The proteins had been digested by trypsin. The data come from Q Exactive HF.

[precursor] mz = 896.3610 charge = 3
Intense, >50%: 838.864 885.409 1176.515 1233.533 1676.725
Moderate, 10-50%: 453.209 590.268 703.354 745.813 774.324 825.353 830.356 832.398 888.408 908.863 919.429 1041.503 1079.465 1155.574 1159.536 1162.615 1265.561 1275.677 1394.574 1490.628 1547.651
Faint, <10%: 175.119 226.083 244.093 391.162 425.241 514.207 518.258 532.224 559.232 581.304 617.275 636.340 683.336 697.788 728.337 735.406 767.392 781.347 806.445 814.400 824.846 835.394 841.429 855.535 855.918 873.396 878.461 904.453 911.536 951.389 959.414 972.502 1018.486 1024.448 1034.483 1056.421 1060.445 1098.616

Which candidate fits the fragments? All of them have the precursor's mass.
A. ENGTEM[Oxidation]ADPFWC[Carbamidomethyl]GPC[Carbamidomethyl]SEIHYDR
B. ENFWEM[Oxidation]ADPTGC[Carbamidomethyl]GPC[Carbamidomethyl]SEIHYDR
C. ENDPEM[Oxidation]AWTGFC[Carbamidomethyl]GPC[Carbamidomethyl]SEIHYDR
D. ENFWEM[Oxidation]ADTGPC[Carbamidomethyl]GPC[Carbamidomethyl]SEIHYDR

Answer: D, ENFWEM[Oxidation]ADTGPC[Carbamidomethyl]GPC[Carbamidomethyl]SEIHYDR.

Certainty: 0.99
Marked peaks:
| m/z | ion |
|---|---|
| 175.119 | y1 |
| 226.083 | b2-H2O |
| 244.093 | b2 |
| 391.162 | b3 |
| 453.209 | y3 |
| 559.232 | b4-H2O |
| 590.268 | y4 |
| 617.275 | y10 2+ |
| 703.354 | y5 |
| 745.813 | y12 2+ |
| 774.324 | y13 2+ |
| 824.846 | y14 2+ |
| 832.398 | y6 |
| 919.429 | y7 |
| 1079.465 | y8 |
| 1176.515 | y9 |
| 1233.533 | y10 |
| 1490.628 | y12 |
| 1547.651 | y13 |